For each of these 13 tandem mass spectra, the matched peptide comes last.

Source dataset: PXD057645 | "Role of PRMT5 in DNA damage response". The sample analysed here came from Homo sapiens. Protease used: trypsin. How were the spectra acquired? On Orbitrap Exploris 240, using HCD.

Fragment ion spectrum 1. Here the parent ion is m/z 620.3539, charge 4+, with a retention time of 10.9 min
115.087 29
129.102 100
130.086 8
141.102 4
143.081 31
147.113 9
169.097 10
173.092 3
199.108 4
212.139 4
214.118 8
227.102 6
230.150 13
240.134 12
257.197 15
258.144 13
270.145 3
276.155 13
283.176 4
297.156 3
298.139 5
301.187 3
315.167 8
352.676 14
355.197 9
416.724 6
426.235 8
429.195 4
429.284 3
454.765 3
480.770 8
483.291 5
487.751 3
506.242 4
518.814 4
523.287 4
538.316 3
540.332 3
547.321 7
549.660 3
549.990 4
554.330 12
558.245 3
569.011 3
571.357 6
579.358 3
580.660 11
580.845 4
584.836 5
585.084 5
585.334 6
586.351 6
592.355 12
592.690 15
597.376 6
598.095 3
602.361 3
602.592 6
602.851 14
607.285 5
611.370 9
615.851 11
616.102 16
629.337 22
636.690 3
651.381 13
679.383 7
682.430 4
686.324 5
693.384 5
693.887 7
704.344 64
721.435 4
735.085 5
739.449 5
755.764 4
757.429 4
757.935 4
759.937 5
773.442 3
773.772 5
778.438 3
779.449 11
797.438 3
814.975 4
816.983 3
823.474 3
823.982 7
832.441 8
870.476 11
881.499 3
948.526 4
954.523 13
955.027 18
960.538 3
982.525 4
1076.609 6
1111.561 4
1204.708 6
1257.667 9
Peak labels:
147.113: y1
276.155: y2
506.242: y4
704.344: y6
352.676: y6²⁺
832.441: y7
416.724: y7²⁺
960.538: y8
480.770: y8²⁺
1257.667: y11
629.337: y11²⁺
693.384: y12²⁺
757.429: y13²⁺
870.476: y15²⁺
580.660: y15³⁺
954.523: y17²⁺
636.690: y17³⁺
679.383: y18³⁺
755.764: y20³⁺
779.449: y21³⁺
584.836: y21⁴⁺
602.592: y22⁴⁺
143.081: b2
214.118: b3
315.167: b4
571.357: b6
739.449: b8
547.321: b11²⁺
611.370: b12²⁺
759.937: b15²⁺
823.982: b16²⁺
549.660: b16³⁺
592.355: b17³⁺
735.085: b21³⁺
129.102: y1-H2O
130.086: y1-NH3
258.144: y2-H2O
297.156: b4-H2O
426.235: b5-NH3
554.330: b6-NH3
651.381: b7-NH3
721.435: b8-H2O
1076.609: b11-NH3
538.316: b11-H2O²⁺
1204.708: b12-NH3
602.361: b12-H2O²⁺
602.851: b12-NH3²⁺
814.975: b16-H2O²⁺
115.087: a2
615.851: p-H2O⁴⁺
616.102: p-NH3⁴⁺
141.102: int(PA-CO)
169.097: int(PA)
173.092: int(AT)
199.108: int(PT)
212.139: int(TK-H2O)
227.102: int(PE)
230.150: int(TK)
257.197: int(KK)
283.176: int(ATK-H2O)
298.139: int(APE)
301.187: int(ATK)
355.197: int(PEK)
429.195: int(PTTE)
429.284: int(ATKK)
483.291: int(PEKK)
523.287: int(PAPEK)
549.990: b16³⁺ isotope
585.084: y21⁴⁺ isotope
585.334: y21⁴⁺ 2nd isotope
592.690: b17³⁺ isotope
693.887: y12²⁺ isotope
757.935: y13²⁺ isotope
955.027: y17²⁺ isotope
Call: AAATKKPAPEKKPAEKKPTTEEK (prob. 0.99)

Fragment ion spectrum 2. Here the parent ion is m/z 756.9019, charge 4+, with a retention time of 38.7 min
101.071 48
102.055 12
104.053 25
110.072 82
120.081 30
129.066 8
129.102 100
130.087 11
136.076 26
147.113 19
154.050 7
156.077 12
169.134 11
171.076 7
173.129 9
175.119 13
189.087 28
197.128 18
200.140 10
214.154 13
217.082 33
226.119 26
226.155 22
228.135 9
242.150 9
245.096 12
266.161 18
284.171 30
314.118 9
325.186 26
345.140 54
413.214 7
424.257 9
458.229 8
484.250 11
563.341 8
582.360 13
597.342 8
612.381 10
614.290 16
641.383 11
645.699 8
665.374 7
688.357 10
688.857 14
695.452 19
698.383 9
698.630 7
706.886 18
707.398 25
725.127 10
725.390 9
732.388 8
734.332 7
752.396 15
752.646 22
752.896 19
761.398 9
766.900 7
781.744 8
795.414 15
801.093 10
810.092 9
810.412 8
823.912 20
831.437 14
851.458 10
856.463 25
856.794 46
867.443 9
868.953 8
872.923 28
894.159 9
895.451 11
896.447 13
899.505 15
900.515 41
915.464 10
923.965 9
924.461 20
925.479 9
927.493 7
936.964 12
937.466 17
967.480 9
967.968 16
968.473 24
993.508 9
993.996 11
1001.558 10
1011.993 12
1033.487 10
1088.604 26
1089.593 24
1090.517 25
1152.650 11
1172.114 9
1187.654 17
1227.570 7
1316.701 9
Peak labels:
147.113: y1
284.171: y2
413.214: y3
484.250: y4
597.342: y5
831.437: y7
1033.487: y9
1090.517: y10
1227.570: y11
614.290: y11²⁺
872.923: y15²⁺
936.964: y16²⁺
993.508: y17²⁺
856.463: y22³⁺
894.159: y23³⁺
217.082: b2
345.140: b3
458.229: b4
1152.650: b10
899.505: b15²⁺
645.699: b16³⁺
810.092: b21³⁺
129.102: y1-H2O
130.087: y1-NH3
266.161: y2-H2O
734.332: y13-NH3²⁺
665.374: b6-H2O
189.087: a2
752.396: p-H2O⁴⁺
752.646: p-NH3⁴⁺
582.360: int(PKKDI)
101.071: Q immonium
102.055: E immonium
110.072: H immonium
120.081: F immonium
752.896: p-NH3⁴⁺ isotope
856.794: y22³⁺ isotope
937.466: y16²⁺ isotope
Call: SEQLPKKDIIKFLQEHGSDSFLAEHK (prob. 0.99)

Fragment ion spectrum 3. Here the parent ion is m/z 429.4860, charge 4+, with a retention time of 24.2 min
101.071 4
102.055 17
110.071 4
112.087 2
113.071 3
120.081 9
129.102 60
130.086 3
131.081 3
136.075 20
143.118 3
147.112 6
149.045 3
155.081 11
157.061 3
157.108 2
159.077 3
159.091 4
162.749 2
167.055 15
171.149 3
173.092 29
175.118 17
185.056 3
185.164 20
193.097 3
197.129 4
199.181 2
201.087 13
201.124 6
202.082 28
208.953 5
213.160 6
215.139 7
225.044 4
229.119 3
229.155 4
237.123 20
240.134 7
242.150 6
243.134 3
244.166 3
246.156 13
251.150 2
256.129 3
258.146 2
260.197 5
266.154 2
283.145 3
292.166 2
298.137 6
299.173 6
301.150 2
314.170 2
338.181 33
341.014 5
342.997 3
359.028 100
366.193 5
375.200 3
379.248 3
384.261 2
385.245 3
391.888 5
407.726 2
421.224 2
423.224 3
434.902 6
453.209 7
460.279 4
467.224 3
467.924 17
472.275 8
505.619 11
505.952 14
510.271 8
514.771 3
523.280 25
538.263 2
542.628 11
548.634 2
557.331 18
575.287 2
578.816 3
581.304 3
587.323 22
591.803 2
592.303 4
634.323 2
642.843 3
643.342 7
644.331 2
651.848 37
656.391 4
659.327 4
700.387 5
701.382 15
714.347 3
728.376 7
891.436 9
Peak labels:
175.118: y1
246.156: y2
375.200: y3
266.154: y4²⁺
366.193: y6²⁺
523.280: y8²⁺
587.323: y9²⁺
391.888: y9³⁺
651.848: y10²⁺
434.902: y10³⁺
701.382: y11²⁺
467.924: y11³⁺
505.619: y12³⁺
548.634: y13³⁺
201.087: b2
314.170: b3
157.108: y1-H2O
714.347: y6-NH3
514.771: y8-NH3²⁺
578.816: y9-NH3²⁺
642.843: y10-H2O²⁺
173.092: a2
102.055: E immonium
112.087: R-NH3 immonium
159.091: W immonium
505.952: y12³⁺ isotope
Call: AELVEKWKAEREAR (prob. 0.99)

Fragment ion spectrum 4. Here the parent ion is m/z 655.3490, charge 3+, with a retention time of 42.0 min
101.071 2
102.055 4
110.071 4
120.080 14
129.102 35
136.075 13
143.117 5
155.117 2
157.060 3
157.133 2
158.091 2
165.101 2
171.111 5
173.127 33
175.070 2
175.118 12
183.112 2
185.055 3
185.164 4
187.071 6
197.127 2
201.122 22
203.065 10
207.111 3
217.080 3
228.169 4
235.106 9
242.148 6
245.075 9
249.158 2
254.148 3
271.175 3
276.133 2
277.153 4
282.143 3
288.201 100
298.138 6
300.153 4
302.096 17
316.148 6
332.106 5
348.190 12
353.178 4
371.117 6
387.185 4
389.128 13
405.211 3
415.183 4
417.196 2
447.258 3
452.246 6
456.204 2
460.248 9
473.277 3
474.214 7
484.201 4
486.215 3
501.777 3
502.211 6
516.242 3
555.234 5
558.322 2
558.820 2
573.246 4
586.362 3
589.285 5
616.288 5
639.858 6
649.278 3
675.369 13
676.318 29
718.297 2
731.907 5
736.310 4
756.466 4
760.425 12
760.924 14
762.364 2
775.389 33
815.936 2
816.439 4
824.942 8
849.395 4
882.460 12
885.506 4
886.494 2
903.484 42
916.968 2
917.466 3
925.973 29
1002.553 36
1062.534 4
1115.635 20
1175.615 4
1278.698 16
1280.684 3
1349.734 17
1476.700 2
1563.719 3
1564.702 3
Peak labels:
175.118: y1
288.201: y2
460.248: y4
589.285: y5
676.318: y6
775.389: y7
903.484: y8
452.246: y8²⁺
1002.553: y9
501.777: y9²⁺
1115.635: y10
558.322: y10²⁺
1278.698: y11
639.858: y11²⁺
1349.734: y12
675.369: y12²⁺
731.907: y13²⁺
760.425: y14²⁺
824.942: y15²⁺
882.460: y16²⁺
925.973: y17²⁺
201.122: b2
316.148: b3
502.211: b5
849.395: b8
158.091: y1-NH3
271.175: y2-NH3
815.936: y15-H2O²⁺
816.439: y15-NH3²⁺
916.968: y17-H2O²⁺
917.466: y17-NH3²⁺
183.112: b2-H2O
298.138: b3-H2O
484.201: b5-H2O
173.127: a2
474.214: a5
143.117: int(GI-CO)
171.111: int(GI)
175.070: int(SD-CO)
185.055: int(SD-H2O)
187.071: int(EG)
203.065: int(SD)
207.111: int(AY-CO)
217.080: int(SE)
228.169: int(VK)
235.106: int(AY)
242.148: int(GIA)
245.075: int(DE)
249.158: int(YL-CO)
277.153: int(YL)
282.143: int(EGI-H2O)
300.153: int(EGI)
302.096: int(DEG)
332.106: int(SDE)
348.190: int(IAY)
389.128: int(SDEG)
405.211: int(GIAY)
447.258: int(AYLV)
102.055: E immonium
136.075: Y immonium
558.820: y10²⁺ isotope
760.924: y14²⁺ isotope
Call: ISDEGIAYLVKVSEGDLR (prob. 0.99)

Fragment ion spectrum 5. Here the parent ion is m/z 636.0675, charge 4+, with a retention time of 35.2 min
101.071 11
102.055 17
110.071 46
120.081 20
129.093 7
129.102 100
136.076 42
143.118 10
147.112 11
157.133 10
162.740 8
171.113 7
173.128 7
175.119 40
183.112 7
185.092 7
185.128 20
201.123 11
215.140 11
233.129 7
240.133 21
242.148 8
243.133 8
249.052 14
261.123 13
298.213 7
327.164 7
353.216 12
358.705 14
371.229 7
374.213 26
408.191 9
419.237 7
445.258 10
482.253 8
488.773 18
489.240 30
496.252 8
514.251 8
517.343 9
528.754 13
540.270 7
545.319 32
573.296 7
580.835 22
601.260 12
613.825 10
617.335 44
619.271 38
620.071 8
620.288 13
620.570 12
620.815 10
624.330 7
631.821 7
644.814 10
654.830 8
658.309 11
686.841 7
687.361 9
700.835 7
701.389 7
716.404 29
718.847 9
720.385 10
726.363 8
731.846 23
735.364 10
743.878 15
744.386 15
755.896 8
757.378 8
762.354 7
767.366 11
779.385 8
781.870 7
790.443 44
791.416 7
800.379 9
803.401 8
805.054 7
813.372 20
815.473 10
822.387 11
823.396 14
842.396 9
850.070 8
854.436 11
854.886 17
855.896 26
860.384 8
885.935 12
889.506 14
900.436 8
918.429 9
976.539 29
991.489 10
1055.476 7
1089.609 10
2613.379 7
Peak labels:
175.119: y1
374.213: y3
489.240: y4
617.335: y5
716.404: y6
358.705: y6²⁺
815.473: y7
613.825: y10²⁺
743.878: y12²⁺
496.252: y12³⁺
215.140: b2
918.429: b8
1055.476: b9
658.309: b11²⁺
731.846: b12²⁺
813.372: b13²⁺
686.841: y11-NH3²⁺
735.364: y12-NH3²⁺
803.401: y13-H2O²⁺
854.436: b8-CH4SO
900.436: b8-H2O
991.489: b9-CH4SO
854.886: b14-H2O²⁺
620.071: p-CH4SO⁴⁺
631.821: p-NH3⁴⁺
408.191: int(PYF)
101.071: Q immonium
102.055: E immonium
110.071: H immonium
120.081: F immonium
136.076: Y immonium
744.386: y12²⁺ isotope
Call: LTAREAM[Oxidation]EHPYFYTVVKDQAR (prob. 0.99)

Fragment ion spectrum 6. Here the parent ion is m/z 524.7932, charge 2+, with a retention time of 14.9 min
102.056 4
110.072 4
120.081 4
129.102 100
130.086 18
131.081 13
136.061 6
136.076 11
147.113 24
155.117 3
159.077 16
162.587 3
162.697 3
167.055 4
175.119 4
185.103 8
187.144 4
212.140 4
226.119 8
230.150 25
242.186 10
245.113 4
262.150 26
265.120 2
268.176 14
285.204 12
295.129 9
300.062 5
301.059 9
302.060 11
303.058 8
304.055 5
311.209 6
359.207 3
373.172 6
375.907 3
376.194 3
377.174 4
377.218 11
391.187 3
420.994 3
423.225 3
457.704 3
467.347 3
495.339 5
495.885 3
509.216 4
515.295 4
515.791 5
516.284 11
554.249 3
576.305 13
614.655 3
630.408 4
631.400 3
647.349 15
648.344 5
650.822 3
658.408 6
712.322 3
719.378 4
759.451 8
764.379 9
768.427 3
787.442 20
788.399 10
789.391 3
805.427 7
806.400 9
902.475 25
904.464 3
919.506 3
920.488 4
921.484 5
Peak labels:
147.113: y1
391.187: y3
554.249: y4
764.379: y6
920.488: y7
285.204: b2
495.339: b4
658.408: b5
787.442: b6
902.475: b7
129.102: y1-H2O
130.086: y1-NH3
245.113: y2-NH3
373.172: y3-H2O
268.176: b2-NH3
467.347: a4
630.408: a5
759.451: a6
515.791: p-H2O²⁺
516.284: p-NH3²⁺
102.056: E immonium
136.076: Y immonium
921.484: y7 isotope
Call: KRPIYEDK (prob. 0.99)

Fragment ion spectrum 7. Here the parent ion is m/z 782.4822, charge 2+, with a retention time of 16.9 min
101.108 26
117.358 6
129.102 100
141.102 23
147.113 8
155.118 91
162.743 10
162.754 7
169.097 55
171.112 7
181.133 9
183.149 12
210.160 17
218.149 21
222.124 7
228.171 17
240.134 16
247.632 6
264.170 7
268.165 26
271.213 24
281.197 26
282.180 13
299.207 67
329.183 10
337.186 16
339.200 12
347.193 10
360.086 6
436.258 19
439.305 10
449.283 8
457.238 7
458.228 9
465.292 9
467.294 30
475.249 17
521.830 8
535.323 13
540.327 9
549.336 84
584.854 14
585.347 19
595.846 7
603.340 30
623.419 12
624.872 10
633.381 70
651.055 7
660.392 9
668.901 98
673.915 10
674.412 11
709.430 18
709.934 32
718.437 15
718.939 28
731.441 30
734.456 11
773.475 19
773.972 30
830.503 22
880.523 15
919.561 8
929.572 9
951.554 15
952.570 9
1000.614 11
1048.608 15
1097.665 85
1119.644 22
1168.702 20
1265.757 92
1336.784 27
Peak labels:
147.113: y1
218.149: y2
347.193: y3
475.249: y4
603.340: y5
731.441: y6
830.503: y7
929.572: y8
465.292: y8²⁺
1000.614: y9
1097.665: y10
549.336: y10²⁺
1168.702: y11
584.854: y11²⁺
1265.757: y12
633.381: y12²⁺
1336.784: y13
668.901: y13²⁺
718.437: y14²⁺
228.171: b2
299.207: b3
467.294: b5
734.456: b8
673.915: b13²⁺
709.430: b14²⁺
129.102: y1-H2O
329.183: y3-H2O
457.238: y4-H2O
458.228: y4-NH3
540.327: y10-H2O²⁺
624.872: y12-NH3²⁺
660.392: y13-NH3²⁺
210.160: b2-H2O
281.197: b3-H2O
282.180: b3-NH3
449.283: b5-H2O
101.108: a1
271.213: a3
439.305: a5
773.475: p-H2O²⁺
773.972: p-NH3²⁺
141.102: int(AP-CO)
169.097: int(AP)
171.112: int(VA)
240.134: int(APA)
268.165: int(VAP)
337.186: int(APAP)
339.200: int(VAPA)
436.258: int(PAPAV)
535.323: int(PAPAVV)
623.419: int(PAVVKK)
674.412: b13²⁺ isotope
Call: KVAPAPAVVKKQEAK (prob. 0.99)

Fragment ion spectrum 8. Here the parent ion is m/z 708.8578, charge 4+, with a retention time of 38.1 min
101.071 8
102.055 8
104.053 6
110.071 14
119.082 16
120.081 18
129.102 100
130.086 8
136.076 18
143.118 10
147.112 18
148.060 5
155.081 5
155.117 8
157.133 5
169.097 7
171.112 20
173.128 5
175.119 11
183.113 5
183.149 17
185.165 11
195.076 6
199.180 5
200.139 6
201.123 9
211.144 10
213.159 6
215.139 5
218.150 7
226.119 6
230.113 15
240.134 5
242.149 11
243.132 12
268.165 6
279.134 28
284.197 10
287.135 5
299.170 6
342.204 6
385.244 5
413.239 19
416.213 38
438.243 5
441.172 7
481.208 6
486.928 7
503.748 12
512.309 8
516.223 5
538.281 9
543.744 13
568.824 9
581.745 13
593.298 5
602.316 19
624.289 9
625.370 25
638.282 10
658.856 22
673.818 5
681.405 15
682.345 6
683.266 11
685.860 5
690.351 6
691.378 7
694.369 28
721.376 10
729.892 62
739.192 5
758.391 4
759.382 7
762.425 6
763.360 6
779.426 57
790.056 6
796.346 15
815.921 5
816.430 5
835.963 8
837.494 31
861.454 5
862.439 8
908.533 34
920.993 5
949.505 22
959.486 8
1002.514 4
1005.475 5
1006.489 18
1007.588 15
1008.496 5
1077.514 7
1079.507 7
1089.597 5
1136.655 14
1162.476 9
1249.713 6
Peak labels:
175.119: y1
438.243: y8²⁺
538.281: y10²⁺
602.316: y11²⁺
658.856: y12²⁺
694.369: y13²⁺
729.892: y14²⁺
486.928: y14³⁺
779.426: y15²⁺
835.963: y16²⁺
1002.514: y19²⁺
441.172: b4
516.223: b9²⁺
1162.476: b10
581.745: b10²⁺
638.282: b11²⁺
593.298: y11-H2O²⁺
685.860: y13-NH3²⁺
721.376: y14-NH3²⁺
242.149: int(VAA)
284.197: int(IVA)
101.071: Q immonium
102.055: E immonium
104.053: M immonium
110.071: H immonium
136.076: Y immonium
Call: STDHPKYSDMIVAAIQAEKNRAGSSR (prob. 0.90)

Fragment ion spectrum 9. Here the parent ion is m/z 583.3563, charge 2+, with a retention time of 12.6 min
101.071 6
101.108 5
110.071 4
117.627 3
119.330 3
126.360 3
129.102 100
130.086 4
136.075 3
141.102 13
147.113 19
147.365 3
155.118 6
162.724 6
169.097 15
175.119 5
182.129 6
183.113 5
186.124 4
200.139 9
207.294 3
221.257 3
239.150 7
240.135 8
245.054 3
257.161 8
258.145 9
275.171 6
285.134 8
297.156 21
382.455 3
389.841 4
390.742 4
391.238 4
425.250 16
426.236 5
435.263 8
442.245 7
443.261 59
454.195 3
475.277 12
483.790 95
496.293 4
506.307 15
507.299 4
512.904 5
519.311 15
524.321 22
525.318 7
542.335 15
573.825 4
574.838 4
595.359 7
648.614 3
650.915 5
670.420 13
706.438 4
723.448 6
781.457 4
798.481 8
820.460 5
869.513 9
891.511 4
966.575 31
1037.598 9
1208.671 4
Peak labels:
147.113: y1
275.171: y2
443.261: y4
542.335: y5
670.420: y6
798.481: y7
869.513: y8
435.263: y8²⁺
966.575: y9
483.790: y9²⁺
1037.598: y10
519.311: y10²⁺
200.139: b2
496.293: b5
723.448: b7
129.102: y1-H2O
130.086: y1-NH3
257.161: y2-H2O
258.145: y2-NH3
425.250: y4-H2O
426.236: y4-NH3
781.457: y7-NH3
391.238: y7-NH3²⁺
475.277: y9-NH3²⁺
182.129: b2-H2O
183.113: b2-NH3
240.135: b5-NH3²⁺
101.108: a1
574.838: p-NH3²⁺
141.102: int(AP-CO)
169.097: int(AP)
297.156: int(PAQ)
524.321: int(PAQKV)
101.071: Q immonium
Call: KAPAQKVPAQK (prob. 0.99)

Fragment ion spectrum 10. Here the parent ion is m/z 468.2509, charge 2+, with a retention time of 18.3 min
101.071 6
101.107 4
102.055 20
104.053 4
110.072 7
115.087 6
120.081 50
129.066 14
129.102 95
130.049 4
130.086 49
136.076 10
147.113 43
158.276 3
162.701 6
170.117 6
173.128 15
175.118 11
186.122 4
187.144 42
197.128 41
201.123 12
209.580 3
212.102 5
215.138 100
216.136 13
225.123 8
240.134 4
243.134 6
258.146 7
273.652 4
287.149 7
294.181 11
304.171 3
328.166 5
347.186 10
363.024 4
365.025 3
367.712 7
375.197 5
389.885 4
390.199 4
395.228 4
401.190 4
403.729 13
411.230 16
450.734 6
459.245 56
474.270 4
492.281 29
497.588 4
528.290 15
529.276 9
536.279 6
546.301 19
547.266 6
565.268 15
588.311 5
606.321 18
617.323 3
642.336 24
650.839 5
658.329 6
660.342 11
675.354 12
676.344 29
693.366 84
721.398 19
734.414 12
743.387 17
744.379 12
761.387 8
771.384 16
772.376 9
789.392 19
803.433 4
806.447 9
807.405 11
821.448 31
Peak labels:
147.113: y1
693.366: y5
347.186: y5²⁺
806.447: y6
403.729: y6²⁺
243.134: b2
390.199: b3
546.301: b4
273.652: b4²⁺
660.342: b5
789.392: b6
129.102: y1-H2O
130.086: y1-NH3
258.146: y2-H2O
675.354: y5-H2O
676.344: y5-NH3
225.123: b2-H2O
528.290: b4-H2O
529.276: b4-NH3
642.336: b5-H2O
771.384: b6-H2O
102.055: a1
215.138: a2
761.387: a6
459.245: p-H2O²⁺
101.107: K immonium
120.081: F immonium
Call: EIFRNEK (prob. 0.99)

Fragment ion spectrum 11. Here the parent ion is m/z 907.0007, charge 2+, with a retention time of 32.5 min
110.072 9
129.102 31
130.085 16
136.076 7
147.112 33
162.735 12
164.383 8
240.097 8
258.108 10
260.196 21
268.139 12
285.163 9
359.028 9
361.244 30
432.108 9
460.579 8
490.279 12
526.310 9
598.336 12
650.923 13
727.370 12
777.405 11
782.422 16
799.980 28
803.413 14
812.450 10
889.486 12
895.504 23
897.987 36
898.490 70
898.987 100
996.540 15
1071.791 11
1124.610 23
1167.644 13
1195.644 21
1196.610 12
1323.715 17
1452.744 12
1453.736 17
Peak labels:
147.112: y1
260.196: y2
361.244: y3
490.279: y4
285.163: b2
526.310: b4
782.422: b6
895.504: b7
996.540: b8
1124.610: b9
1195.644: b10
598.336: b10²⁺
1323.715: b11
1452.744: b12
777.405: b13²⁺
129.102: y1-H2O
130.085: y1-NH3
268.139: b2-NH3
897.987: p-H2O²⁺
898.490: p-NH3²⁺
240.097: int(QE-H2O)
258.108: int(QE)
898.987: p-NH3²⁺ isotope
1453.736: b12 isotope
Call: QRLQQQLTQAQETLK (prob. 0.99)

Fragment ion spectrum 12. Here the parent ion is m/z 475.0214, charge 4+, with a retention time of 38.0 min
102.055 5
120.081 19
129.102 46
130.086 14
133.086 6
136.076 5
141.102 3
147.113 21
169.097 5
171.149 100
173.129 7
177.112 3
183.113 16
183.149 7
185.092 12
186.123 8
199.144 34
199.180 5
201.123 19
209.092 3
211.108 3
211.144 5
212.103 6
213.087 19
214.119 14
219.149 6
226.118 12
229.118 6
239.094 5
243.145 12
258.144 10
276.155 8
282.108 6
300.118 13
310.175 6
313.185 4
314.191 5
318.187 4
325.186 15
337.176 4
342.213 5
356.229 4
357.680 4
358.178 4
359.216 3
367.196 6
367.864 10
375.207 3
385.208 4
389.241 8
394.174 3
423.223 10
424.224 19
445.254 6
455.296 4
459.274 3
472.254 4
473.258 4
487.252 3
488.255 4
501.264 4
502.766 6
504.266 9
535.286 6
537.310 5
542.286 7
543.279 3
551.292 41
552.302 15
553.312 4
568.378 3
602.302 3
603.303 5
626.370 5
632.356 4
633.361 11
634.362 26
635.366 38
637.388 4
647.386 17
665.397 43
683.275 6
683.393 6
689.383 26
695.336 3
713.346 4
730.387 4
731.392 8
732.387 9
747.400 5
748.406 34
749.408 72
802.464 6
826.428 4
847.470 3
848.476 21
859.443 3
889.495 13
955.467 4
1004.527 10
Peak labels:
147.113: y1
276.155: y2
389.241: y3
504.266: y4
632.356: y5
689.383: y6
802.464: y7
889.495: y8
445.254: y8²⁺
1004.527: y9
502.766: y9²⁺
551.292: y10²⁺
367.864: y10³⁺
229.118: b2
342.213: b6²⁺
633.361: b12²⁺
129.102: y1-H2O
130.086: y1-NH3
258.144: y2-H2O
542.286: y10-H2O²⁺
211.108: b2-H2O
310.175: b3-H2O
424.224: b4-H2O
665.397: b6-H2O
102.055: a1
201.123: a2
282.108: int(PDS-H2O)
300.118: int(PDS)
313.185: int(VVN)
356.229: int(NKL)
455.296: int(VNKL)
Call: EVVNKLIPDSIGKDIEK (prob. 0.99)

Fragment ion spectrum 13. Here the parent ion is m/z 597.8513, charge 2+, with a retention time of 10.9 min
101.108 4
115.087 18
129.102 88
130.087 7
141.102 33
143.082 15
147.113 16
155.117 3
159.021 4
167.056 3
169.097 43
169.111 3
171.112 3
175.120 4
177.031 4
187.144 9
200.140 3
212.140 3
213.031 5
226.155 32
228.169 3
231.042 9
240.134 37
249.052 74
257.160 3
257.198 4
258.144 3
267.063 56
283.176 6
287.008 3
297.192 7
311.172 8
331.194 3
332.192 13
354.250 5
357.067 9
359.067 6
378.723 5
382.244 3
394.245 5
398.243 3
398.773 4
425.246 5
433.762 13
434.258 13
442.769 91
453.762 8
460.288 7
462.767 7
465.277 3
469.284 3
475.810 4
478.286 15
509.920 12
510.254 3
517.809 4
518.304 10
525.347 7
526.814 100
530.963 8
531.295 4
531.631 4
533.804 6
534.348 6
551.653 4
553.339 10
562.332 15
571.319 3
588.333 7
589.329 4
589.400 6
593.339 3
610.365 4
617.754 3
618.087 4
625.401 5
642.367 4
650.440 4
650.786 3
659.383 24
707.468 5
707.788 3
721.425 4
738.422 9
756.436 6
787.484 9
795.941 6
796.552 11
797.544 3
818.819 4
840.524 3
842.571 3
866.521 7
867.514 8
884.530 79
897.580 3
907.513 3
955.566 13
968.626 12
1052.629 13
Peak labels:
147.113: y1
332.192: y3
460.288: y4
659.383: y6
787.484: y7
394.245: y7²⁺
884.530: y8
442.769: y8²⁺
955.566: y9
478.286: y9²⁺
1052.629: y10
526.814: y10²⁺
562.332: y11²⁺
143.082: b2
240.134: b3
311.172: b4
129.102: y1-H2O
130.087: y1-NH3
257.160: y2-H2O
258.144: y2-NH3
571.319: y5-NH3
434.258: y8-NH3²⁺
518.304: b6-H2O
115.087: a2
212.140: a3
283.176: a4
141.102: int(AP-CO)
169.097: int(AP)
200.140: int(KA)
226.155: int(PK)
297.192: int(APK)
593.339: int(PAPKAQ)
610.365: int(PKAQKG)
101.108: K immonium
Call: AAPAPKAQKGQK (prob. 0.99)